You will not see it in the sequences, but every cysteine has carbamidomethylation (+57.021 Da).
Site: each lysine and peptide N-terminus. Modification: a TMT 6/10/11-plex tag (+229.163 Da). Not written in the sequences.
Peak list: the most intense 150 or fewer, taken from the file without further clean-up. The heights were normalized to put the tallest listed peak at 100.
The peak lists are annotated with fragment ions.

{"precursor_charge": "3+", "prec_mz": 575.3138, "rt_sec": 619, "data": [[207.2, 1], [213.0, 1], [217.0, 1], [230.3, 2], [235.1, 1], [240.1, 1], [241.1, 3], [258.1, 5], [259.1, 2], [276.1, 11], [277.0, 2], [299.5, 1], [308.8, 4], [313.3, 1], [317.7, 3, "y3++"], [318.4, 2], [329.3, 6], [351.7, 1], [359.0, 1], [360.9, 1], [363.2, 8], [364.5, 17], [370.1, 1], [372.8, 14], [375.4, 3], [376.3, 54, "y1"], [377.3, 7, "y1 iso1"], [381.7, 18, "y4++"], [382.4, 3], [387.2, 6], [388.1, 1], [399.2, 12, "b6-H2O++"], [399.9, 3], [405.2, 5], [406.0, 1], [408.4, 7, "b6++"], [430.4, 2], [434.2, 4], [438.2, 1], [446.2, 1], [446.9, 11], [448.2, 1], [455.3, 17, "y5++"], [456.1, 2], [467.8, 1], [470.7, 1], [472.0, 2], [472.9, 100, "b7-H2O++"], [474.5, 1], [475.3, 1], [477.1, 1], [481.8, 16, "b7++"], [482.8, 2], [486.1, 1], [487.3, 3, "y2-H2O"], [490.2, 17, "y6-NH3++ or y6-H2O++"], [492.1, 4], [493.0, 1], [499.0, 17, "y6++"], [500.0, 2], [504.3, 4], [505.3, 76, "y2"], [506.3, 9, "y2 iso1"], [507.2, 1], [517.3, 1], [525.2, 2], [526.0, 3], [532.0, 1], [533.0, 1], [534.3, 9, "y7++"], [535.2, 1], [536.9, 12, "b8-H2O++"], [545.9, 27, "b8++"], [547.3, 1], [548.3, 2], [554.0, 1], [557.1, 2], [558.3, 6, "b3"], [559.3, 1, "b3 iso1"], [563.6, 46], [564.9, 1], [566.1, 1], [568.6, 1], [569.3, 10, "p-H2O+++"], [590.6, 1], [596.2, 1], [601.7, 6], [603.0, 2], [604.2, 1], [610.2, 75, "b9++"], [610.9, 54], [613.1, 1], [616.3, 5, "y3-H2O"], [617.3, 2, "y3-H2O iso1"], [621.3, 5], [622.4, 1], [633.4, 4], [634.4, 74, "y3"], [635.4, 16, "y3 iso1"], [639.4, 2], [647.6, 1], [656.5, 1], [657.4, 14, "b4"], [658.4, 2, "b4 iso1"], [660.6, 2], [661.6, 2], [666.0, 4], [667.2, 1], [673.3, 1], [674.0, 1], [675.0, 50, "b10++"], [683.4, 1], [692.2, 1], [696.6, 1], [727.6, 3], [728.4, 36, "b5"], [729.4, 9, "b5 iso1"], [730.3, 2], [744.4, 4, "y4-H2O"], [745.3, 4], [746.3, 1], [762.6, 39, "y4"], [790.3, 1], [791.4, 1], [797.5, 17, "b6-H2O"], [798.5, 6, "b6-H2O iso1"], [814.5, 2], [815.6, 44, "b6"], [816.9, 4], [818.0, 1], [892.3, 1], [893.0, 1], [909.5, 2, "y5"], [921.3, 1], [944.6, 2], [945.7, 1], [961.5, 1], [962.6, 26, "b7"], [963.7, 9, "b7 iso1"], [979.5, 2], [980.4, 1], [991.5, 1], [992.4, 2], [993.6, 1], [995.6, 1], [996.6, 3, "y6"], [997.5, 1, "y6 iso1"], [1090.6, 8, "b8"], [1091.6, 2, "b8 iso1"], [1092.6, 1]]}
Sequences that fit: {"AEQVASFQEEK": "99%"}
Modified residues: only the fixed ones | Formula: C70[13C]8H124N16[15N]2O25 | Matched intensity: 72% | Protein match: Catenin alpha-1 (CTNNA1, P35221) | Organism: Homo sapiens | Specificity: one end was not made by the enzyme

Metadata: Sample source (organism): Homo sapiens. Experimental condition: material: cell line lysate. Protein digestion was performed with trypsin. Instrument: Orbitrap Fusion, CID. Fragments were measured at unit resolution, so match them within 0.5 m/z.